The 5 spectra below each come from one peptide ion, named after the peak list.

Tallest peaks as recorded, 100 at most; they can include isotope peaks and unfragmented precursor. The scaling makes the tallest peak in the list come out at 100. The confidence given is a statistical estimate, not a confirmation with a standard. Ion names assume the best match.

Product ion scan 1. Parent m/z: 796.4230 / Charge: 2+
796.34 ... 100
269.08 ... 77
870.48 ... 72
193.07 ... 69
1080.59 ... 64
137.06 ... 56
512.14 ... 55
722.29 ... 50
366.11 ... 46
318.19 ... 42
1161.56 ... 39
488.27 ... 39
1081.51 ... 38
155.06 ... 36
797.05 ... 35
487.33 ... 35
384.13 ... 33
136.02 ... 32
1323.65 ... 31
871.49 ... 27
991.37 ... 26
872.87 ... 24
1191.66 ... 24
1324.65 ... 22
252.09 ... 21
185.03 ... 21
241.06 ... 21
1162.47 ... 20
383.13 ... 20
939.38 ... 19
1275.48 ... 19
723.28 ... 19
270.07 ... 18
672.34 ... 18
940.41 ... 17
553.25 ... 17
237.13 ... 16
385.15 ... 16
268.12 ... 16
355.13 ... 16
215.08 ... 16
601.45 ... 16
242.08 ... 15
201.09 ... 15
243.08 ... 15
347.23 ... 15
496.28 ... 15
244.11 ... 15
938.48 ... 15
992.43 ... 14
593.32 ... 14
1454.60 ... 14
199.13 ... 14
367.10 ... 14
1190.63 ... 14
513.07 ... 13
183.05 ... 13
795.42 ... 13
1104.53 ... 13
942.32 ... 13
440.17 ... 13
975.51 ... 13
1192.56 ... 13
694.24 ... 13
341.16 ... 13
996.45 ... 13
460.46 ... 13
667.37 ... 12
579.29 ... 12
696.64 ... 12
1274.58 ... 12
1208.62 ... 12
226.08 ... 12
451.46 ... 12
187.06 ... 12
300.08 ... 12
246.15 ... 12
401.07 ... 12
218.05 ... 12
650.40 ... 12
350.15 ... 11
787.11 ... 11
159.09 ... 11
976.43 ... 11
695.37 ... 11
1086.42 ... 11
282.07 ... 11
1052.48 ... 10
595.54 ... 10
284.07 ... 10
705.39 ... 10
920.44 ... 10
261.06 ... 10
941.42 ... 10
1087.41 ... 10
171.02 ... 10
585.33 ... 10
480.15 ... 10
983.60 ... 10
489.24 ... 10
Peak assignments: [(269.08, "b2"), (870.48, "y8"), (1080.59, "y10"), (137.06, "y1-H2O"), (512.14, "b4"), (722.29, "b6"), (366.11, "b3-H2O"), (318.19, "y2"), (1161.56, "b11"), (488.27, "y4"), (1081.51, "y10 13C"), (155.06, "y1"), (384.13, "b3"), (136.02, "Y immonium"), (1323.65, "y12"), (871.49, "y8 13C"), (991.37, "b9"), (1191.66, "y11-NH3"), (1324.65, "y12 13C"), (241.06, "a2"), (1162.47, "b11 13C"), (723.28, "b6 13C"), (672.34, "y6"), (601.45, "y5"), (992.43, "b9 13C"), (1454.60, "y13"), (367.10, "b3-H2O 13C"), (1190.63, "y11-H2O"), (513.07, "b4 13C"), (1104.53, "b10"), (1192.56, "y11-NH3 13C"), (694.24, "a6"), (1274.58, "b12"), (1208.62, "y11"), (1086.42, "b10-H2O"), (920.44, "b8"), (983.60, "y9"), (489.24, "y4 13C")]
Leading candidate: HMDQPLPTAIGLYK[+8.0142]
Probability: 0.99
Modified residues: a heavy SILAC label on K14
Molecular formula: C66[13C]6H114N16[15N]2O20S
Precursor error: -0.3 ppm
Organism: Homo sapiens
Measured neutral mass: 1590.831 Da
Order not fixed by the main ion series: P7-T8

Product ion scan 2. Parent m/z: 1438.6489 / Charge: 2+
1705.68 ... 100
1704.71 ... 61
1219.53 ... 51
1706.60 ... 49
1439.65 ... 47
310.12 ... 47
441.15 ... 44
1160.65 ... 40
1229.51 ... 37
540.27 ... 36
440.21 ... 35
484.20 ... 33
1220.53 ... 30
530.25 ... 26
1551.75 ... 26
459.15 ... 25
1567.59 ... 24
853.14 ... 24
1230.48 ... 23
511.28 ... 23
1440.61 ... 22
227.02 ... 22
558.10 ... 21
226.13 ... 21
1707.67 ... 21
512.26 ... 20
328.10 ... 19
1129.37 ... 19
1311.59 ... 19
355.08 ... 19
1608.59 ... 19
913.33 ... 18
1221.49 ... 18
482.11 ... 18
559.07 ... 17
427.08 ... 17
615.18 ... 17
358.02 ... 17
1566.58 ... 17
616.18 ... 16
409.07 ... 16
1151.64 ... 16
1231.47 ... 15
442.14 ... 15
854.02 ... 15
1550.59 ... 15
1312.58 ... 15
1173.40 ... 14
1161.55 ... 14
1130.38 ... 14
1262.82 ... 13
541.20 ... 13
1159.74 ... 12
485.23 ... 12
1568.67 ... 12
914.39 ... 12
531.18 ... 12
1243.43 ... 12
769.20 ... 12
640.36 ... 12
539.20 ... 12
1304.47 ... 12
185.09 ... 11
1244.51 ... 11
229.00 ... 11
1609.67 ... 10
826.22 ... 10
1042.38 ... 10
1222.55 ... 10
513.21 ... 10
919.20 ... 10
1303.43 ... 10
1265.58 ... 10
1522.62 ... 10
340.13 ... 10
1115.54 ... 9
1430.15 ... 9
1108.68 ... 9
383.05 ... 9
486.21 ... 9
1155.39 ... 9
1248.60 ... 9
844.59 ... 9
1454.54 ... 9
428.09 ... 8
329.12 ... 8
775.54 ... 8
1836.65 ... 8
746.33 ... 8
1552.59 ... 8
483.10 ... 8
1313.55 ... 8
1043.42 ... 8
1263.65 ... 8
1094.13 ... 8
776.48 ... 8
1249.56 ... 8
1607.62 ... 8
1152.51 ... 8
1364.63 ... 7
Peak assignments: [(1704.71, "y17"), (441.15, "b4-H2O"), (540.27, "b5-H2O"), (440.21, "y4"), (530.25, "a5"), (459.15, "b4"), (853.14, "y17^2"), (511.28, "y5"), (558.10, "b5"), (1129.37, "y11"), (913.33, "y9"), (358.02, "b3"), (442.14, "b4-H2O 13C"), (1550.59, "y15"), (1130.38, "y11 13C"), (541.20, "b5-H2O 13C"), (914.39, "y9 13C"), (1243.43, "y12"), (769.20, "y7"), (640.36, "y6"), (185.09, "y1"), (1244.51, "y12 13C"), (229.00, "b2"), (826.22, "y8"), (1042.38, "y10"), (340.13, "b3-H2O"), (1155.39, "b10-NH3"), (1043.42, "y10 13C"), (1607.62, "y16")]
Leading candidate: MPETVPQEEMPGPPLNSESGEEAPTGR[+10.0083]
Probability: 0.99
Modified residues: a heavy SILAC label on R27
Molecular formula: C113[13C]6H188N28[15N]4O46S2
Precursor error: -1.6 ppm
Organism: Homo sapiens
Measured neutral mass: 2875.283 Da
Order not fixed by the main ion series: M1-P2, P6-M10, P13-L15, P24-G26

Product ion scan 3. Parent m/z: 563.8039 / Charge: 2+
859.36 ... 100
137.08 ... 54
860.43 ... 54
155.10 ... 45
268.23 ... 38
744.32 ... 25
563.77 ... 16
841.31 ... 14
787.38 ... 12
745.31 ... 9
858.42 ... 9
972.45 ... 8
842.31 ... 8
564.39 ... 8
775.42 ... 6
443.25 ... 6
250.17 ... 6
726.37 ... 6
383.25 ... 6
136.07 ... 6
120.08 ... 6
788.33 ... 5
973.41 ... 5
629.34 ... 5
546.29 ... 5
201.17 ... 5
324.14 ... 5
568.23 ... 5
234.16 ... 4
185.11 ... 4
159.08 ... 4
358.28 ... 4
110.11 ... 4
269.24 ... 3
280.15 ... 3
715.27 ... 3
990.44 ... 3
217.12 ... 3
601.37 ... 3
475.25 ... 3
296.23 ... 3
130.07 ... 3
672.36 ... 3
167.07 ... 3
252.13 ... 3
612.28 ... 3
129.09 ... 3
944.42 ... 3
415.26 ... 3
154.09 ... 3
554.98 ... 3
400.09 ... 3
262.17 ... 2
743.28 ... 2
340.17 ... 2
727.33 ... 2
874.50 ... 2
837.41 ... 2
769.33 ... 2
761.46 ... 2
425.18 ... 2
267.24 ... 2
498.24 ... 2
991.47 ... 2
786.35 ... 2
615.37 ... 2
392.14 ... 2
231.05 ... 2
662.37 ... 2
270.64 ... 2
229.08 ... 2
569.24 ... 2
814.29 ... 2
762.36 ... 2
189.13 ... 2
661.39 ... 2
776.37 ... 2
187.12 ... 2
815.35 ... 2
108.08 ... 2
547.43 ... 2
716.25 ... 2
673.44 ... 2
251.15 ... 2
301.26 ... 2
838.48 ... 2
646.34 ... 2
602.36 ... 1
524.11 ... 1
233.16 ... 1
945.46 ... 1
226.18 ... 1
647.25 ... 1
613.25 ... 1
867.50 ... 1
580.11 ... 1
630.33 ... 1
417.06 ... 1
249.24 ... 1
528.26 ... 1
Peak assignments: [(859.36, "b6"), (137.08, "y1-H2O"), (860.43, "b6 13C"), (155.10, "y1"), (268.23, "y2"), (744.32, "b5"), (841.31, "b6-H2O"), (745.31, "b5 13C"), (972.45, "b7"), (443.25, "b3"), (250.17, "y2-H2O"), (726.37, "b5-H2O"), (383.25, "y3"), (136.07, "Y immonium"), (973.41, "b7 13C"), (629.34, "b4"), (159.08, "W immonium"), (280.15, "b2"), (601.37, "a4"), (252.13, "a2"), (612.28, "b4-NH3"), (944.42, "a7"), (415.26, "a3"), (262.17, "b2-H2O"), (425.18, "b3-H2O"), (498.24, "y4"), (613.25, "b4-NH3 13C"), (630.33, "b4 13C")]
Leading candidate: R[+10.0083]LYWDDLK[+8.0142]
Probability: 0.99
Modified residues: a heavy SILAC label on R1 and a heavy SILAC label on K8
Molecular formula: C40[13C]12H77N7[15N]6O14
Precursor error: -0.5 ppm
Organism: Homo sapiens
Measured neutral mass: 1125.593 Da
Order not fixed by the main ion series: R1-L2

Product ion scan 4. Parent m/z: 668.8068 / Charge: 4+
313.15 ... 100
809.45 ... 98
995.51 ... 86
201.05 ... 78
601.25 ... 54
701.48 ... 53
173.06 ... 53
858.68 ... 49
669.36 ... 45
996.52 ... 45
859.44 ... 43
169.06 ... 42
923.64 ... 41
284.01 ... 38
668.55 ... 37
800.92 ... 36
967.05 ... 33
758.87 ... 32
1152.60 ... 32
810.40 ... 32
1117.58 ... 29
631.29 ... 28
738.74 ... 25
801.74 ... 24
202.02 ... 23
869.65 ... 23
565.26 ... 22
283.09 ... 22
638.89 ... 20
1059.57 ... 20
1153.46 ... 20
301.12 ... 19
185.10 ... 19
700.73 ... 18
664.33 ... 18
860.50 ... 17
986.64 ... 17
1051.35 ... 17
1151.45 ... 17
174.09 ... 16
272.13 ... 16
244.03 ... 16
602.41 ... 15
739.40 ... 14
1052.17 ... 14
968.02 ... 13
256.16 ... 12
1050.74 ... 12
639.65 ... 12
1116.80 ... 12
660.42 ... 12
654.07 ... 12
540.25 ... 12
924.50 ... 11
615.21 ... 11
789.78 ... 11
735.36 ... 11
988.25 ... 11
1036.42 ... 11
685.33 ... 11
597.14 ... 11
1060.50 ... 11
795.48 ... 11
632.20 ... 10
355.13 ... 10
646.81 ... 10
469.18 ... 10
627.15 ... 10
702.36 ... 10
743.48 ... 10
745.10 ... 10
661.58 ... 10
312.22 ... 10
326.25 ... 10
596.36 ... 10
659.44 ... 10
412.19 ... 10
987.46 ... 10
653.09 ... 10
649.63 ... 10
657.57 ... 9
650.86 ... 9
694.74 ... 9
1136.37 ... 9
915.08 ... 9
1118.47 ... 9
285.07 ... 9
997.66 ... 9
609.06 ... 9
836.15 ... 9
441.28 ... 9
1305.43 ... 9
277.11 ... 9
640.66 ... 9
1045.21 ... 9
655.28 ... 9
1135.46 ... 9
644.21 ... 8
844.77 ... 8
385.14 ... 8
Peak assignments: [(313.15, "y2"), (809.45, "y13^2"), (995.51, "y17^2"), (201.05, "b2"), (701.48, "y11^2"), (173.06, "a2"), (858.68, "y14^2"), (923.64, "y15^2"), (967.05, "y16^2"), (758.87, "y12^2"), (1152.60, "y20^2"), (565.26, "y4"), (1059.57, "y18^2"), (185.10, "y1"), (664.33, "y5"), (272.13, "b3"), (735.36, "y6")]
Leading candidate: AEAPADQGSEVTDNQR[+10.0083]EEAVHDQR[+10.0083]
Probability: 0.99
Modified residues: a heavy SILAC label on R16 and a heavy SILAC label on R24
Molecular formula: C93[13C]12H166N28[15N]8O45
Precursor error: +0.3 ppm
Organism: Homo sapiens
Measured neutral mass: 2671.198 Da
Order not fixed by the main ion series: A1-E2, A5-D6, N14-E18, H21-D22

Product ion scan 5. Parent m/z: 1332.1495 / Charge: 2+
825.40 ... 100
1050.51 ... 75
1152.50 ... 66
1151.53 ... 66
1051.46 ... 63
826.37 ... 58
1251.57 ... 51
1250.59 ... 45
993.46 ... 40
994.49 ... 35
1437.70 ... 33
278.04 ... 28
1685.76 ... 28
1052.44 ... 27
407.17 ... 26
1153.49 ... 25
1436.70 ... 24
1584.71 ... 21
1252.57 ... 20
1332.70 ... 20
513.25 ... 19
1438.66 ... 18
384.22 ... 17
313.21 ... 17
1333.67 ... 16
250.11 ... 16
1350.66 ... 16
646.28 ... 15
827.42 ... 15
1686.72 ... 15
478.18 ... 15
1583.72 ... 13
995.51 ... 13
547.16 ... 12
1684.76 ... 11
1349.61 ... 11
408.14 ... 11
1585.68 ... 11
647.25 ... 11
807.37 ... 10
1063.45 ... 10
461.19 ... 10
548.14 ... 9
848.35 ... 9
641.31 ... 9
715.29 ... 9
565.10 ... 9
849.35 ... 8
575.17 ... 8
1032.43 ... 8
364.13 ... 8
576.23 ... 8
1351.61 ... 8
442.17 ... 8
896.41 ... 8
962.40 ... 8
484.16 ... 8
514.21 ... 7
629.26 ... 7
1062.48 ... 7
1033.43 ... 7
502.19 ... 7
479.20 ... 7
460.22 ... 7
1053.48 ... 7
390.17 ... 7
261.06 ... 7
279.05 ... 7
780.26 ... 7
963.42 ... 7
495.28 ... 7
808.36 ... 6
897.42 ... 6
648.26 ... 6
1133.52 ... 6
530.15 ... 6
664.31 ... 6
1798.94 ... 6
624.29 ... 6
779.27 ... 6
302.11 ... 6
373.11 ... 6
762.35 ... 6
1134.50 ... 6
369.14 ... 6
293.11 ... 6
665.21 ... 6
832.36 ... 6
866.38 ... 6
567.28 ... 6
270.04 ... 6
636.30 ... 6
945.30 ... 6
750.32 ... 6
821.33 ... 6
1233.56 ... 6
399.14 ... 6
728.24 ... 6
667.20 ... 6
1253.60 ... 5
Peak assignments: [(825.40, "y8"), (1050.51, "y11"), (1151.53, "y12"), (1051.46, "y11 13C"), (826.37, "y8 13C"), (1250.59, "y13"), (993.46, "y10"), (278.04, "b2"), (407.17, "b3"), (1436.70, "y15"), (513.25, "y5"), (384.22, "y4"), (313.21, "y3"), (250.11, "a2"), (646.28, "b6-H2O"), (478.18, "b4"), (1583.72, "y16"), (547.16, "b5-H2O"), (1684.76, "y17"), (1349.61, "y14"), (807.37, "y8-H2O"), (1063.45, "b10-NH3"), (461.19, "b4-NH3"), (848.35, "b8-H2O"), (641.31, "y6"), (565.10, "b5"), (1032.43, "y11-H2O"), (896.41, "y9"), (962.40, "b9-NH3"), (514.21, "y5 13C"), (1062.48, "b10-H2O"), (460.22, "b4-H2O"), (390.17, "b3-NH3"), (261.06, "b2-NH3"), (495.28, "y5-H2O"), (1133.52, "y12-H2O"), (664.31, "b6"), (624.29, "y6-NH3"), (779.27, "b7"), (762.35, "b7-NH3"), (866.38, "b8"), (636.30, "a6"), (1233.56, "y13-NH3"), (728.24, "y7")]
Leading candidate: NYEASVDSLTFSVVTGPAPSQEAGTK[+8.0142]
Probability: 0.99
Modified residues: a heavy SILAC label on K26
Molecular formula: C109[13C]6H179N27[15N]2O43
Precursor error: -0.3 ppm
Organism: Homo sapiens
Measured neutral mass: 2662.284 Da
Order not fixed by the main ion series: N1-Y2, G24-K26

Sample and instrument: The sample under study is from Homo sapiens. For these measurements the instrument was Orbitrap Fusion. The fragment scans are low resolution (about ±0.5 m/z).